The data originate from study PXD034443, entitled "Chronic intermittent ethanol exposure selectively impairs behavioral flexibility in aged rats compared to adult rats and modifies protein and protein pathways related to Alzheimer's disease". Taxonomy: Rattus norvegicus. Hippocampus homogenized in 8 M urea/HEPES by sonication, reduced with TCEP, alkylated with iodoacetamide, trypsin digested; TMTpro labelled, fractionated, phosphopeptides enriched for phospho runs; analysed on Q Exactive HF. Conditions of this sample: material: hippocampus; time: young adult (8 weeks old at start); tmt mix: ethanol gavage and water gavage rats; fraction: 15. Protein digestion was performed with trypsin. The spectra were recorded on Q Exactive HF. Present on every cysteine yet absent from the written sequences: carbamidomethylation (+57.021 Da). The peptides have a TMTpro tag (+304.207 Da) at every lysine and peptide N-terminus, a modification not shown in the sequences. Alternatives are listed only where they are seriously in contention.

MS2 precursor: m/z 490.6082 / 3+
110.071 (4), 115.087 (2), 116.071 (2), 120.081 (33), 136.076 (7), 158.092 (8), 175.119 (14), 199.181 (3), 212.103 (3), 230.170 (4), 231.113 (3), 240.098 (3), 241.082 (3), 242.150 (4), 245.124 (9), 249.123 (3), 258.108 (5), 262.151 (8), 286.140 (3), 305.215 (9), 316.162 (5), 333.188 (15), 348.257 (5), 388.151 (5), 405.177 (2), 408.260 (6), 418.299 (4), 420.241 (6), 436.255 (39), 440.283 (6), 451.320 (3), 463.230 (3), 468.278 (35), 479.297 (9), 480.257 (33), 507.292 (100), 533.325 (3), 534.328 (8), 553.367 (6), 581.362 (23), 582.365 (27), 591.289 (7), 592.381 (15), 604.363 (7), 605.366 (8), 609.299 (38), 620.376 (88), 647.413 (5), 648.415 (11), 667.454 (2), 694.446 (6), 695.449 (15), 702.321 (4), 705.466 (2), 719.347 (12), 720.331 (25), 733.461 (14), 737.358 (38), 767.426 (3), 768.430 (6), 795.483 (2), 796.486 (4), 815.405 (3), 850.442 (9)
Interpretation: MALLQEFASR
Match confidence: very high, 99%
Elemental formula: C59[13C]7H109N15[15N]2O18S
Theoretical neutral mass: 1468.8033 Da
Bond coverage: 9 of 9
Species: Rattus norvegicus
Observed mass: 1468.803 Da
Residues the ladder does not order: none
Identified fragments: y1+ at 175.119; y2+ at 262.151; y3+ at 333.188; y4+ at 480.257; y5+ at 609.299; y6+ at 737.358; y7+ at 850.442; b1+ at 436.255; b2+ at 507.292; b3+ at 620.376; b4+ at 733.461; y1-NH3+ at 158.092; y2-NH3+ at 245.124; y3-NH3+ at 316.162; y4-NH3+ at 463.230; y5-H2O+ at 591.289; y6-H2O+ at 719.347; y6-NH3+ at 720.331; a1+ at 408.260; a2+ at 479.297; a3+ at 592.381; a4+ at 705.466; internal-QE-H2O at 240.098; internal-LQ at 242.150; internal-QE at 258.108; internal-QEF at 405.177; immonium F at 120.081; tag ion at 305.215